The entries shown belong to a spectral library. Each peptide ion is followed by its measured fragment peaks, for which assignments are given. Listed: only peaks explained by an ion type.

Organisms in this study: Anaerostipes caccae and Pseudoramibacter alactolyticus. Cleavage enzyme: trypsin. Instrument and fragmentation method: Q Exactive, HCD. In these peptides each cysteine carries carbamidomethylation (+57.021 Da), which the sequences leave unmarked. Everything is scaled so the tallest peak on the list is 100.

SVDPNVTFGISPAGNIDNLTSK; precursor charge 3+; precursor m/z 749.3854
[
159.11  49.8 "a2"
187.11  29.3 "b2"
234.14  15.1 "y2"
258.15  23.4 "int(GIS)"
302.14  22.1 "b3"
306.15  28.4 "int(TFG)"
311.17  26.3 "int(PNV)"
312.15  17.2 "int(VDP)"
335.19  17.5 "y3"
412.22  16.7 "int(PNVT)"
426.20  16.9 "int(VDPN)"
562.32  18.2 "y5"
565.30  56.2 "y11^2"
612.30  25.3 "b6"
677.35  35.1 "y6"
695.34  15.9 "b7-H2O"
790.44  24.2 "y7"
904.47  19.6 "y8"
917.45  22.0 "b9"
961.50  88.9 "y9"
1032.53  46.0 "y10"
1100.54  17.3 "b11-NH3"
1129.59  100.0 "y11"
1214.61  23.8 "b12"
1216.63  51.4 "y12"
]
Match confidence: 0.99

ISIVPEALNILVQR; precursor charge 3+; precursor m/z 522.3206
[
173.13  14.9 "a2"
175.12  13.4 "y1"
183.11  3.1 "b2-H2O"
199.11  14.7 "int(PE-CO)"
200.14  12.0 "int(LN-CO)"
201.12  20.4 "b2"
227.10  27.5 "int(PE)"
228.13  12.6 "int(LN)"
286.15  12.4 "y2-NH3"
296.20  31.1 "b3-H2O"
298.14  34.0 "int(PEA)"
299.17  2.7 "int(ALN)"
300.19  4.9 "int(SIV)"
303.18  17.4 "y2"
314.21  15.9 "b3"
341.22  6.0 "int(LNI)"
385.22  2.9 "y3-NH3"
385.28  10.2 "a4"
402.25  61.0 "y3"
411.22  17.1 "int(PEAL)"
413.28  11.1 "b4"
515.33  100.0 "y4"
576.84  15.5 "y10^2"
628.42  36.6 "y5"
638.35  8.5 "int(PEALNI)"
639.37  6.0 "b6"
692.40  6.8 "b7-H2O"
710.41  10.9 "b7"
725.43  8.3 "y6-NH3"
726.43  2.8 "y13^2"
742.46  59.7 "y6"
855.54  9.5 "y7"
909.55  3.9 "y8-NH3"
926.58  18.5 "y8"
937.54  7.1 "b9"
1038.60  3.7 "y9-NH3"
1055.62  9.3 "y9"
1135.64  2.6 "y10-NH3"
1152.68  13.3 "y10"
]
Match confidence: 0.99

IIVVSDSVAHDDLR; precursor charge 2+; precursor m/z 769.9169
[
110.07  11.8 "Imm-H"
143.12  10.6 "int(VA-CO)"
171.11  6.9 "int(VA)"
171.15  10.5 "int(VV-CO)"
175.12  16.9 "y1"
185.17  7.2 "int(IV-CO)"
199.14  6.9 "int(VV)"
199.18  64.9 "a2"
213.16  5.3 "int(IV)"
227.18  100.0 "b2"
286.18  4.3 "int(VVS)"
288.20  65.6 "y2"
326.24  45.5 "b3"
403.23  13.7 "y3"
518.26  7.5 "y4"
557.76  5.1 "y10^2"
607.29  9.0 "y11^2"
655.32  14.5 "y5"
656.83  19.7 "y12^2"
713.36  6.7 "y13^2"
726.35  27.4 "y6"
825.41  12.2 "y7"
912.45  29.4 "y8"
1027.49  17.7 "y9"
1114.51  86.0 "y10"
1195.56  4.9 "y11-H2O"
1213.58  51.1 "y11"
1312.65  41.1 "y12"
]
Match confidence: 0.99

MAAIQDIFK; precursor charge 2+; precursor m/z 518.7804
[
84.04  7.7 "Imm-Q-NH3"
84.08  20.1 "Imm-K-NH3"
86.10  70.3 "Imm-L/I"
101.07  13.4 "Imm-Q"
104.05  100.0 "Imm-M"
120.08  30.3 "Imm-F"
129.10  23.0 "y1-H2O"
130.09  7.9 "y1-NH3"
147.11  19.0 "y1"
175.09  85.0 "a2"
203.09  56.7 "b2"
242.15  5.4 "int(IQ)"
244.09  15.3 "int(QD)"
256.17  4.5 "int(AAI)"
274.12  28.2 "b3"
294.18  16.0 "y2"
357.18  26.4 "int(IQD)"
407.27  14.0 "y3"
428.21  19.5 "int(AIQD)"
470.26  3.6 "int(IQDI)"
522.30  12.2 "y4"
632.34  3.8 "y5-H2O"
633.32  10.4 "y5-NH3"
650.35  22.7 "y5"
763.43  24.2 "y6"
834.47  47.4 "y7"
905.51  31.7 "y8"
]
Match confidence: 0.99

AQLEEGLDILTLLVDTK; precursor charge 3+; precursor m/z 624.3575
[
129.10  13.4 "y1-H2O"
147.11  14.1 "y1"
183.08  23.4 "b2-NH3"
187.14  19.4 "int(LT-CO)"
200.10  52.1 "b2"
215.14  23.8 "int(LT)"
248.16  46.0 "y2"
363.19  21.7 "y3"
415.18  23.8 "int(EGLD)"
462.26  38.4 "y4"
575.34  47.7 "y5"
688.42  32.6 "y6"
789.47  100.0 "y7"
856.41  63.7 "b8"
902.55  30.5 "y8"
]
Match confidence: 0.90